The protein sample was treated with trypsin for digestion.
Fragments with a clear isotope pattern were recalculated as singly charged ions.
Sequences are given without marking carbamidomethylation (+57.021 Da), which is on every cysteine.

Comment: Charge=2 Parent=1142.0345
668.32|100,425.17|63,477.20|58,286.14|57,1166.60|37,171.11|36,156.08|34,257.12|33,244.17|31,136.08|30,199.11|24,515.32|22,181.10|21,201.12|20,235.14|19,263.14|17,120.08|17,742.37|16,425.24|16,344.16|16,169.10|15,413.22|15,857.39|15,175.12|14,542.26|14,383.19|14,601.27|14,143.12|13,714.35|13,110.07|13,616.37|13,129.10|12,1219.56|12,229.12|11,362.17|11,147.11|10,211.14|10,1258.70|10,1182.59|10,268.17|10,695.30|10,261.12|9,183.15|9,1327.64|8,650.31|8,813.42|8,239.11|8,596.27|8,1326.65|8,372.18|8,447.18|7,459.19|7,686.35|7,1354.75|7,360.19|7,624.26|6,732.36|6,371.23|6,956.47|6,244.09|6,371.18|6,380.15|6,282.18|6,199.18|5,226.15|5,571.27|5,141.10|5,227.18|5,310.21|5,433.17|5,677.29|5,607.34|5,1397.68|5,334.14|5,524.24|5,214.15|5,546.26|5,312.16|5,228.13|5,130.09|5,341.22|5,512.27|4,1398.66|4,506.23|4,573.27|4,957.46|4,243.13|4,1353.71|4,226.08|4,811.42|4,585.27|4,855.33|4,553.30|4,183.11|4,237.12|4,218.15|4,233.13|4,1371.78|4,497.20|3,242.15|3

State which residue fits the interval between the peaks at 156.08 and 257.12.
The two peaks differ by 101.04; this matches threonine (T), residue mass 101.05.

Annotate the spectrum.
156.08: y(1) +H
257.12: y(2) +T
413.22: y(4) +GV
542.26: y(5) +E
742.37: y(7) +SI
956.47: y(9) +VD
1166.60: y(11) +PI
1326.65: y(12) +C
1397.68: y(13) +A
263.14: b(2) +VY
360.19: b(3) +P
239.11: y(2)-H2O
524.24: y(5)-H2O
235.14: a(2)
286.14: int. EGV
310.21: int. PIV
334.14: int. DFA
344.16: int. YPT-H2O
362.17: int. YPT
371.18: int. CPI
380.15: int. TYD
425.24: int. PIVD
477.20: int. PTYD
497.20: int. YDFA
695.30: int. PTYDFA
110.07: immonium H
120.08: immonium F
136.08: immonium Y
1327.64: y(12) iso1

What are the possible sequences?
VYPTYDFACPIVDSIEGVTH
Estimated probability: 99%

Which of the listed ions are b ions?
b2 and b3.

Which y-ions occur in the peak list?
y1, y2, y4, y5, y7, y9, y11, y12 and y13.

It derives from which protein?
Bifunctional glutamate/proline--tRNA ligase (LOC118275379, A0A9R0DQN4, Spodoptera frugiperda), residues 378 to 397; number of other genes with the same peptide: 2.